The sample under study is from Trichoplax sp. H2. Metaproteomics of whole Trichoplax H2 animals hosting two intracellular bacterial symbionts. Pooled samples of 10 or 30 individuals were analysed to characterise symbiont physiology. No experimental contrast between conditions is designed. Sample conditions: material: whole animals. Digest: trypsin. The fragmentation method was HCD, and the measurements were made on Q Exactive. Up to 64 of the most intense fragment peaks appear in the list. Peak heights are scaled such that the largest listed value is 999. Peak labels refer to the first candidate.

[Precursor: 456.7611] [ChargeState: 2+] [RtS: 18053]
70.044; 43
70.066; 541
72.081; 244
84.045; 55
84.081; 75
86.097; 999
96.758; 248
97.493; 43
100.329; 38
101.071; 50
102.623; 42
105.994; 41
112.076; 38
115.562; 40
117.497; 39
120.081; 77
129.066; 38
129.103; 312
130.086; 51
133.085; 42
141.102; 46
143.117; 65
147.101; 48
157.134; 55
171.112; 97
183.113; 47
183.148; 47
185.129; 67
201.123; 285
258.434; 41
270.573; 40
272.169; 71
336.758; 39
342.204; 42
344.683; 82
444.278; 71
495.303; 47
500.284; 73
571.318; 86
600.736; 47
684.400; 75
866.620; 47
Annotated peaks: 272.17 [y2] | 500.28 [y4] | 571.32 [y5] | 684.40 [y6] | 342.20 [b3] | 201.12 [a2] | 157.13 [int LA-CO] | 185.13 [int LA] | 70.07 [Imm-P] | 72.08 [Imm-V] | 84.05 [Imm-E-H2O] | 86.10 [Imm-L/I]
Interpretation: EVLAEVPR
Certainty: fairly high, 95%
Precursor error: +0.0 ppm
Cleavages seen: 4 of 7
Protein match: C2 domain-containing protein (TRIADDRAFT_62253, B3SD96)
Residues: 409-416
Observed mass: 911.508 Da